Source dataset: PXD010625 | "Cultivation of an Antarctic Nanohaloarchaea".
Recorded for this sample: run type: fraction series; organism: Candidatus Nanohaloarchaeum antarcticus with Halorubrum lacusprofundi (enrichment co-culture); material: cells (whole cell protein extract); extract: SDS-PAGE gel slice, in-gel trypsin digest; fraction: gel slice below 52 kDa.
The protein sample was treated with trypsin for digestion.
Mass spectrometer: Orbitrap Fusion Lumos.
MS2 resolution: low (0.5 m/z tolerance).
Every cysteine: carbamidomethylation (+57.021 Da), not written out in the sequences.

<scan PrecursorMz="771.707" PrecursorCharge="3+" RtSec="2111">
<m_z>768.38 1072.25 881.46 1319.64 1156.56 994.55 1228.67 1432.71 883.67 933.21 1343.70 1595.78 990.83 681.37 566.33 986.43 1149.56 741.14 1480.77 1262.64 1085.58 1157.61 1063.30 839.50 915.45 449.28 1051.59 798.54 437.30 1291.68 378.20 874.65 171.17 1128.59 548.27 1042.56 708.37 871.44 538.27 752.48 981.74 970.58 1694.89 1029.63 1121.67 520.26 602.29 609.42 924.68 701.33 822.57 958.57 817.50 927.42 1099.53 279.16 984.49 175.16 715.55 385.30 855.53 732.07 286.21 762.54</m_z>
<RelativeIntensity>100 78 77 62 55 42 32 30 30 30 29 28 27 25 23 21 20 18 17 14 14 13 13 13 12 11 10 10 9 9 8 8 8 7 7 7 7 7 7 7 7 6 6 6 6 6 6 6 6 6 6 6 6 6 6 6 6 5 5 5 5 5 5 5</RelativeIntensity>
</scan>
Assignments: {"y1": 175.16, "y3": 437.30, "y4": 566.33, "y5": 681.37, "y6": 768.38, "y7": 881.46, "y8": 994.55, "y9": 1157.61, "y10": 1228.67, "y11": 1343.70, "y12": 1480.77, "y12++": 741.14, "y13": 1595.78, "y13++": 798.54, "y14": 1694.89, "y15++": 883.67, "y16++": 933.21, "y17++": 990.83, "y18++": 1072.25, "y19++": 1121.67, "b2": 171.17, "b4": 449.28, "b5": 548.27, "b9": 970.58, "b10": 1085.58, "b11": 1156.56, "b12": 1319.64, "b13": 1432.71, "y12-H2O++": 732.07, "y17-H2O++": 981.74, "y18-H2O++": 1063.30, "a5": 520.26, "a12": 1291.68, "b16++ or y15-H2O++": 874.65}
Candidate: AVYDVAVDHDAYLLSDEVYR
Confidence: near certain, 99%
Modifications: none
Calculated mass: 2312.0961 Da
Matched intensity: 78%
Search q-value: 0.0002
Measured neutral mass: 2312.099 Da